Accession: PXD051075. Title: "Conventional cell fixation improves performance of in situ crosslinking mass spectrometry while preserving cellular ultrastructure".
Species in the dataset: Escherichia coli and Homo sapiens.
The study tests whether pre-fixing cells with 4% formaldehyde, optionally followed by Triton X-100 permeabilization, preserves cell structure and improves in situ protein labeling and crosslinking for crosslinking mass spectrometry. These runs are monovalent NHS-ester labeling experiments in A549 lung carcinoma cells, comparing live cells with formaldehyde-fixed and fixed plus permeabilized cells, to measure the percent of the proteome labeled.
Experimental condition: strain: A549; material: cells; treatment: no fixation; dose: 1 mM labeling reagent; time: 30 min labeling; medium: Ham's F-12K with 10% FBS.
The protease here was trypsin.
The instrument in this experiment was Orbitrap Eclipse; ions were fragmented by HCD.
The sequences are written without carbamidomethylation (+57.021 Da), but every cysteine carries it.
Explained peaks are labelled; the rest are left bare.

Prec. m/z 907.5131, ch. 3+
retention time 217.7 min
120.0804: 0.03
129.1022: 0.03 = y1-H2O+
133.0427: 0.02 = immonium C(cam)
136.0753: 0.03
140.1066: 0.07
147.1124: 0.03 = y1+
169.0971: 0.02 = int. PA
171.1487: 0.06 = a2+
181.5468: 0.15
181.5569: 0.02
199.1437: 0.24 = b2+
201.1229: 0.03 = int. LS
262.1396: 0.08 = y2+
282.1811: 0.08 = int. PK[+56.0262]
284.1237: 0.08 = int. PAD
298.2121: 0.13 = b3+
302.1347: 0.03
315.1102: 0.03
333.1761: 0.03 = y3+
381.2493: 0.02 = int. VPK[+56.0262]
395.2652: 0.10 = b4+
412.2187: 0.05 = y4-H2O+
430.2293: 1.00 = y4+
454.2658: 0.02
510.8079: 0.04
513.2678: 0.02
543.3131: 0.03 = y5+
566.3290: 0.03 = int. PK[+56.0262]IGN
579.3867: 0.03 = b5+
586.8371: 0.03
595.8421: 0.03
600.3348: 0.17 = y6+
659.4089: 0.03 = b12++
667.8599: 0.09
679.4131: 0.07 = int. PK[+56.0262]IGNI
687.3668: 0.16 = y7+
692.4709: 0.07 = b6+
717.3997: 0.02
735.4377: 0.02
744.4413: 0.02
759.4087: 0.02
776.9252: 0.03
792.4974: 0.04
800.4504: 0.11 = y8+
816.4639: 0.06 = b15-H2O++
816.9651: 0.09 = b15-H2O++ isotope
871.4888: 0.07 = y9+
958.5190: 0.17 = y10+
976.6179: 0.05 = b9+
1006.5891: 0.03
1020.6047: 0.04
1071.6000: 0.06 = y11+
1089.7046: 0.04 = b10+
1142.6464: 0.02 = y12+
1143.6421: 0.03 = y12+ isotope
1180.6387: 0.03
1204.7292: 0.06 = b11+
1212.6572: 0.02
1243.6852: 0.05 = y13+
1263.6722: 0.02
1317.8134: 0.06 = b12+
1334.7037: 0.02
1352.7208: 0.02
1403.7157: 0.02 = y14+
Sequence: VVVPK[+56.0262]IGNILDLCTALSALSGIPADK [90%]
Formula: C122H210N30O37S
Precursor mass error: -0.7 ppm
Intensity explained: 79%
Backbone bonds with an ion: 22 of 25
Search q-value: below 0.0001
Protein's organism: Homo sapiens
Precursor neutral mass: 2719.517 Da
Order not shown by the fragments: G7-I9